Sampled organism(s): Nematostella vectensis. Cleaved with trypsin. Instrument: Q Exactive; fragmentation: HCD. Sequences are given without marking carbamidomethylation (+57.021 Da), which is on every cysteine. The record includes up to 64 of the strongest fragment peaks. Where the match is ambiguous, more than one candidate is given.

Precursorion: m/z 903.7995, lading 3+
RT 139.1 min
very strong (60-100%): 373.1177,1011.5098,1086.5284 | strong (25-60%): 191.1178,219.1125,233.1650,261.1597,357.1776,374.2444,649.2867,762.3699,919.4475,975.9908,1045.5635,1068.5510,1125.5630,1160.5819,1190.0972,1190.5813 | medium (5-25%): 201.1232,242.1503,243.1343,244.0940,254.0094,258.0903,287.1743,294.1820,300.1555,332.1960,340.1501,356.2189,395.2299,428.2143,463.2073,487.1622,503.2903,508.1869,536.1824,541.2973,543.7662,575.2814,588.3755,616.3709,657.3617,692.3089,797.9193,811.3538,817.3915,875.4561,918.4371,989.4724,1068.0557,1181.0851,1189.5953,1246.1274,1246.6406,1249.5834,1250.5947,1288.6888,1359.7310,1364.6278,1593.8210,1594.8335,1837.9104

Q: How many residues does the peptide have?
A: 23 residues.

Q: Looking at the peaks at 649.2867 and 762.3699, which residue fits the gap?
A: gap=113.0832; residue=leucine or isoleucine (L/I); residue mass=113.0841

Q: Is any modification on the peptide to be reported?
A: No modifications to list.

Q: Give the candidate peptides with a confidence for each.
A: FAIQDIAIEDSFAKDGLLLWCQR
Confidence in the match: confident, 99%

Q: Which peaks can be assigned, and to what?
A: 1011.5098 is y17++, 219.1125 is b2, 1125.5630 is y19++, 1190.0972 is y20++ 13C, 649.2867 is y4, 191.1178 is a2, 1068.5510 is y18++ 13C, 919.4475 is y15++, 1045.5635 is y8, 357.1776 is internal-IQD, 1160.5819 is y9, 762.3699 is y5, 975.9908 is y16++, 875.4561 is y6, 1181.0851 is y20-NH3++, 1068.0557 is y18++, 1189.5953 is y20++, 428.2143 is internal-AIQD, 1288.6888 is y10, 463.2073 is y3, 332.1960 is b3, 1359.7310 is y11, 300.1555 is internal-DIA, 1594.8335 is y13 13C, 1246.1274 is y21++, 575.2814 is b5, 1593.8210 is y13

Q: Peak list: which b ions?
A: b2, b3 and b5.

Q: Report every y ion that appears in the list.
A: y3, y4, y5, y6, y8, y9, y10, y11, y13, y15, y16, y17, y18, y19, y20 and y21.

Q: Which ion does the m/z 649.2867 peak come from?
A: m/z 649.2867: y4, the last 4 residues (WCQR), charge 1+.

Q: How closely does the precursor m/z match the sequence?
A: That is an error of +5.0 ppm, since the calculated m/z is 903.7950.